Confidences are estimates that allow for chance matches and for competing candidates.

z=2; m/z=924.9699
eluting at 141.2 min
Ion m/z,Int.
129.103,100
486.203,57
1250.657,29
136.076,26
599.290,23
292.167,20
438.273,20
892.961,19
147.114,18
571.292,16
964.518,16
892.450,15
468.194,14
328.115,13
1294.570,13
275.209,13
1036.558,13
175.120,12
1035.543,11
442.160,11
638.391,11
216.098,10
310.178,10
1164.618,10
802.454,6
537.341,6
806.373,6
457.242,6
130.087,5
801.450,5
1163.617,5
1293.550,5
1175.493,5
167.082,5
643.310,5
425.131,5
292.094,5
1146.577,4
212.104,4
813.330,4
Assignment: [Gln->pyro-Glu]-QMKDISQAYYTVYKK
Confidence in the match: near certain, 99%
Intensity explained: 68%; Cleavages seen: 10 of 14; Protein match: Annexin A3 (ANXA3, P12429); Protein's organism: Homo sapiens; Observed mass: 1847.925 Da; Order not fixed by the main ion series: Q1-D4, Q7-A8
Annotation:
129.103,y(1)-H2O+
130.087,y(1)-NH3+
136.076,imm. Y
147.114,y(1)+
216.098,internal-SQ
275.209,y(2)+
292.167,internal-YK
438.273,y(3)+
468.194,b(4)-H2O+
486.203,b(4)+
537.341,y(4)+
571.292,a(5)+
599.290,b(5)+
638.391,y(5)+
801.450,y(6)+
964.518,y(7)+
1163.617,y(9)+
1250.657,y(10)+

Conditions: Sample from Homo sapiens. Sample details: material: cell line; strain: OVCA433. The enzyme used for digestion was trypsin. Spectra were acquired by HCD fragmentation.